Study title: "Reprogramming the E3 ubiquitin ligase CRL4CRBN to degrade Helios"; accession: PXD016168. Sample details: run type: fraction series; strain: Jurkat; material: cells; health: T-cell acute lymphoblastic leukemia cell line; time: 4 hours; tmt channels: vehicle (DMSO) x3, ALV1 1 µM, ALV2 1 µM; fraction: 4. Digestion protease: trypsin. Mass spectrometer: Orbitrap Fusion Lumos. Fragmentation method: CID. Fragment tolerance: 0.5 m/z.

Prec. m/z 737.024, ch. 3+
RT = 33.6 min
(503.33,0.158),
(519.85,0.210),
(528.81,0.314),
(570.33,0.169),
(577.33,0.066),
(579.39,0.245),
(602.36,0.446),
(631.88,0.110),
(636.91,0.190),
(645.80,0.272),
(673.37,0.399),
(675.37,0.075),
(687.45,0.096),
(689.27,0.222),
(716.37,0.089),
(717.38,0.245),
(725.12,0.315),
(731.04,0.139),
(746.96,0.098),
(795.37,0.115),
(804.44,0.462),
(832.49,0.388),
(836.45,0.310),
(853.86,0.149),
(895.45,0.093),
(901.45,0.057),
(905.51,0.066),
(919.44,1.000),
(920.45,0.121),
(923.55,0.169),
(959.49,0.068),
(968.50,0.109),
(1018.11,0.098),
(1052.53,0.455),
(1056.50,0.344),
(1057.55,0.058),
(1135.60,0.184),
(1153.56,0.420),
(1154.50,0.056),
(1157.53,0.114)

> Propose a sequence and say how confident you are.
1. [TMT6plex]-DSLGAYSETHSDDVTQVR (prob. 0.99)

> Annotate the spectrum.
503.33: y4+
519.85: y9-H2O++
528.81: y9++
570.33: y10-H2O++
577.33: b9++
579.39: y10++
602.36: y5+ or b4+
636.91: b10-H2O++
645.80: b10++
673.37: b5+
687.45: y12++
689.27: b11++
717.38: y6+
731.04: precursor-H2O+++
746.96: b12++
795.37: b13-H2O++ or y14-H2O++
804.44: y14++ or b13++
832.49: y7+
836.45: b6+
853.86: b14++
895.45: a7+ or b15-H2O++
901.45: y8-H2O+
905.51: b7-H2O+
919.44: y8+
920.45: y8+ isotope
923.55: b7+
959.49: b16-H2O++
968.50: b16++
1018.11: b17++
1052.53: b8+
1056.50: y9+
1057.55: y9+ isotope
1135.60: b9-H2O+
1153.56: b9+
1154.50: b9+ isotope
1157.53: y10+

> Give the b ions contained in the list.
b5, b6, b7, b8, b9, b10, b11, b12, b14, b16 and b17.